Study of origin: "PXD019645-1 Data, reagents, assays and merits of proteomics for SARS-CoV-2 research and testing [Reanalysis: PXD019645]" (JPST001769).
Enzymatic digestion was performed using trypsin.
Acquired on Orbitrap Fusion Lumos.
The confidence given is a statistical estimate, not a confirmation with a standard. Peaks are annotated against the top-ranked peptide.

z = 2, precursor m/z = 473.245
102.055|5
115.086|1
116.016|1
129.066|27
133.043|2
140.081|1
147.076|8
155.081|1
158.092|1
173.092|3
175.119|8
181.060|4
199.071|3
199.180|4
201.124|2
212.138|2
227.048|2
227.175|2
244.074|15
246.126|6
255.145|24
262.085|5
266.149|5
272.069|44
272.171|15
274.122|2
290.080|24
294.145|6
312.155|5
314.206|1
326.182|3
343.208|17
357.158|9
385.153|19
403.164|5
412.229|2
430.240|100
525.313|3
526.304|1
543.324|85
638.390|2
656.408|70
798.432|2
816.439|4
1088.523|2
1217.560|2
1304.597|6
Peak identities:
  175.119 y1
  272.171 y2
  343.208 y3
  430.240 y4
  543.324 y5
  656.408 y6
  816.439 y7
  290.080 b2
  403.164 b3
  158.092 y1-NH3
  255.145 y2-NH3
  326.182 y3-NH3
  412.229 y4-H2O
  525.313 y5-H2O
  798.432 y7-H2O
  272.069 b2-H2O
  385.153 b3-H2O
  102.055 a1
  262.085 a2
  199.180 LL-CO internal
  201.124 LS internal
  227.175 LL internal
  246.126 C(+57.02)L-CO internal
  274.122 C(+57.02)L internal
  314.206 LLS internal
  133.043 immonium C(cam)
Rank 1: EC(+57.02)LLSAPR
Confidence: very high, 99%
Molecular formula: C39H68N12O13S | Backbone bonds with an ion: 7 of 7 | Neutral mass: 944.475 Da | Order not fixed by the main ion series: none